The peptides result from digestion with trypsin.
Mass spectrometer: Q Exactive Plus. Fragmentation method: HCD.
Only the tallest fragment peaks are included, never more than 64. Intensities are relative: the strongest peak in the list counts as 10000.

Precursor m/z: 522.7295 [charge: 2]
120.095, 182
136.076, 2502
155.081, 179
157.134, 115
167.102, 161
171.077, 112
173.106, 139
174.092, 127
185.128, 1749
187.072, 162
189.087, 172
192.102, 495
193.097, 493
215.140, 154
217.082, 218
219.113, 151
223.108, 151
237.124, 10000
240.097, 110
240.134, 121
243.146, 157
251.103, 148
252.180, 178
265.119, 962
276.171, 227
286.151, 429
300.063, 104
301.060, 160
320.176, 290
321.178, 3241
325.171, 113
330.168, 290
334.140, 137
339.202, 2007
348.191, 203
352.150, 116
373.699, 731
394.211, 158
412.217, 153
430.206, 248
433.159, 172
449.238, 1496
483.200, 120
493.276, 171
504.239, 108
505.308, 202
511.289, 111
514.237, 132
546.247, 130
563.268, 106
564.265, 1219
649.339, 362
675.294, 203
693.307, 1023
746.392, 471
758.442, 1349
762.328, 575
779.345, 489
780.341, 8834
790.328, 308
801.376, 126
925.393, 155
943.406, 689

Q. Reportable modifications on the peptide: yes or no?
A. Modified: yes (a heavy SILAC label on R8).

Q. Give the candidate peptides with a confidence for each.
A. TYSEDTYR(+10)
Match probability: 0.99
Close rivals: none

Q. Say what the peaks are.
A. y1 185.13, y2 348.19, y3 449.24, y4 564.27, y5 693.31, y6 780.34, y7 943.41, b2 265.12, b3 352.15, y5-H2O 675.29, y6-H2O 762.33, y7-H2O 925.39, b3-H2O 334.14, a2 237.12, int SE-CO 189.09, int SE 217.08, int YS-CO 223.11, int YS 251.10, int SEDT 433.16, Y immonium 136.08

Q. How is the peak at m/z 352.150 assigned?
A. m/z 352.150: b3, the first 3 residues (TYS), charge 1+.

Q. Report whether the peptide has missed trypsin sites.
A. It has none.